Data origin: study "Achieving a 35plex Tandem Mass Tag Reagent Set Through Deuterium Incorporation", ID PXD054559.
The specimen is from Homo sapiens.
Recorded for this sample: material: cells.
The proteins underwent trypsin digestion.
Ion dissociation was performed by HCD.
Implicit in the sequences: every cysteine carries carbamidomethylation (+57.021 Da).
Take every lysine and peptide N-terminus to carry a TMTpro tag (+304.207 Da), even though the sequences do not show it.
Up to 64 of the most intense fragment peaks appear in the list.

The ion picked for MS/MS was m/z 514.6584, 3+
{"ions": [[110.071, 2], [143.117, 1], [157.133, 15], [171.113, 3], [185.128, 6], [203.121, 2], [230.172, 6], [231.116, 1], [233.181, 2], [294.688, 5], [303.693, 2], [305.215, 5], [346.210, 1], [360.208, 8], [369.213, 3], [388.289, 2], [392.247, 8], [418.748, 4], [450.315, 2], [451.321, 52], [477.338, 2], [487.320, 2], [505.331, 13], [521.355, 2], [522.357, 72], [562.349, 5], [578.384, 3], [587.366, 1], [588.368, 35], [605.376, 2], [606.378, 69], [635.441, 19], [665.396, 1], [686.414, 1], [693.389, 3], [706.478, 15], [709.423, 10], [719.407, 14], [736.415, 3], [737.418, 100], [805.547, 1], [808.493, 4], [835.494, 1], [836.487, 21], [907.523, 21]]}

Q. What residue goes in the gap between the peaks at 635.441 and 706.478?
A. With a residue mass of 71.037, alanine (A) matches the gap of 71.037.

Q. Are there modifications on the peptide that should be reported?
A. No modifications to list.

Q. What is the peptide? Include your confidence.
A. SLTMVALAK
Probability correct: 99%
Alternatives: none in contention

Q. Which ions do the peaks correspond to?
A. 451.321 y1, 522.357 y2, 635.441 y3, 706.478 y4, 805.547 y5, 392.247 b1, 505.331 b2, 606.378 b3, 737.418 b4, 836.487 b5, 907.523 b6, 487.320 b2-H2O, 588.368 b3-H2O, 719.407 b4-H2O, 477.338 a2, 578.384 a3, 709.423 a4, 808.493 a5, 143.117 internal-VA-CO, 157.133 internal-AL-CO, 171.113 internal-VA, 185.128 internal-AL, 203.121 internal-MV-CO, 231.116 internal-MV, 305.215 tag ion

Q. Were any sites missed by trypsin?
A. Zero.

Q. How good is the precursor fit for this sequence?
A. With a calculated m/z of 514.6575, the error comes to +1.7 ppm.

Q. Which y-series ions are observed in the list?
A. y1, y2, y3, y4 and y5.